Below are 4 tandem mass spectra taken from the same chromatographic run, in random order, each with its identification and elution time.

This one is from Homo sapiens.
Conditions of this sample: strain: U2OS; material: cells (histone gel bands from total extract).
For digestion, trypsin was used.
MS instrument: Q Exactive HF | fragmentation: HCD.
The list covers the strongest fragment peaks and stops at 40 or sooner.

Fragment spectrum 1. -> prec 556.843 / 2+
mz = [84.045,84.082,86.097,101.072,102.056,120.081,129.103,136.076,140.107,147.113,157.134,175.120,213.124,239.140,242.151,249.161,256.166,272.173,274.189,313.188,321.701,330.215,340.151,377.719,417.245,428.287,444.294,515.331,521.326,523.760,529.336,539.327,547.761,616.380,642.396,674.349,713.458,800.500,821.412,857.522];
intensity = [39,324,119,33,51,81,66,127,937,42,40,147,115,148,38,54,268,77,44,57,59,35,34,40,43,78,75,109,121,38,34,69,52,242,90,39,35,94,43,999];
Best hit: AK(+56.03)GK(+56.03)TAGLVR (0.90)
Fragment annotation: y8 (857.522), b2 (256.166), y6 (616.380), b2-NH3 (239.140), y1 (175.120), y9²⁺ (521.326), imm. L/I (86.097), y5 (515.331), y7 (800.500), y4 (444.294), b3 (313.188), y2 (274.189), int(K(+56.03)G) (242.151)
Recorded at 43.5 min

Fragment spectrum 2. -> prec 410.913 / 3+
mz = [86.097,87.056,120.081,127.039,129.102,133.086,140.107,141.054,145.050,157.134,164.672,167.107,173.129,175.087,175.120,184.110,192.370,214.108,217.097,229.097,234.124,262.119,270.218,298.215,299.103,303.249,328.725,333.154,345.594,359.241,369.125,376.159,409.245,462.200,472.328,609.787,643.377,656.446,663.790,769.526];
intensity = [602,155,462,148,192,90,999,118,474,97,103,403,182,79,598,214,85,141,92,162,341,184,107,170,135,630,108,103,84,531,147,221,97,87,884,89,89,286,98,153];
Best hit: NFAELK(+56.03)IK(+56.03)R (0.90)
Fragment annotation: y3 (472.328), imm. L/I (86.097), y1 (175.120), y2 (359.241), imm. F (120.081), a2 (234.124), y4 (656.446), b2 (262.119), int(LK(+56.03)) (298.215), a1 (87.056), y5 (769.526), y4²⁺ (328.725), int(LK(+56.03)-CO) (270.218), b3 (333.154), b4 (462.200)
Recorded at 55.6 min

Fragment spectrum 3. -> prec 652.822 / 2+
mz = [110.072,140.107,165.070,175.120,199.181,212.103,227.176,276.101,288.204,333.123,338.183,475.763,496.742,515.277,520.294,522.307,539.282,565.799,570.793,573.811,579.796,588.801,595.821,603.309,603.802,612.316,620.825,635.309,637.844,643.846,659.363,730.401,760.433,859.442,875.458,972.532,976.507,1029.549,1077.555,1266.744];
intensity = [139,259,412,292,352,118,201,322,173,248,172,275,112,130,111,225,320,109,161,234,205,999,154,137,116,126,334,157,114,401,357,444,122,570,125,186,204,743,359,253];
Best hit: M(+15.99)QGLEAHK(+56.03)YR (0.90)
Fragment annotation: y8 (1029.549), y6 (859.442), y5 (730.401), y4 (659.363), precursor-CH4SO²⁺ (620.825), b2 (276.101), y1 (175.120), b3 (333.123), y3 (522.307), y7 (972.532), y2 (338.183), y9-NH3²⁺ (570.793), imm. H (110.072), y8²⁺ (515.277), b2-CH4SO (212.103)
Recorded at 36.4 min

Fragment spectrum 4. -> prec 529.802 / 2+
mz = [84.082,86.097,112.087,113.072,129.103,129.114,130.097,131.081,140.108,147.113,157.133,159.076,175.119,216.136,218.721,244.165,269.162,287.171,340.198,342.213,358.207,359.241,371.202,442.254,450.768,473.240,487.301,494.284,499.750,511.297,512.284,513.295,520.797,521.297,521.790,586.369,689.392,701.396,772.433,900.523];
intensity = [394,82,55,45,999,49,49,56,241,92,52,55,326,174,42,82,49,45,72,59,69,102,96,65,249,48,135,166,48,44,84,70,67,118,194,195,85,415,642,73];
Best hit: ASKADVQK(+56.03)R (0.90)
Fragment annotation: y6 (772.433), y5 (701.396), imm. K-NH3 (84.082), y1 (175.119), y7²⁺ (450.768), y4 (586.369), int(SK) (216.136), y8²⁺ (494.284), y3 (487.301), y2 (359.241), y7 (900.523), b4-H2O (340.198), b4 (358.207), precursor-H2O²⁺ (520.797), y7-NH3²⁺ (442.254), y2-NH3 (342.213), a2 (131.081), imm. R-NH3 (112.087), b2 (159.076), b3-H2O (269.162), imm. R (129.114), b5 (473.240), b3 (287.171)
Recorded at 27.0 min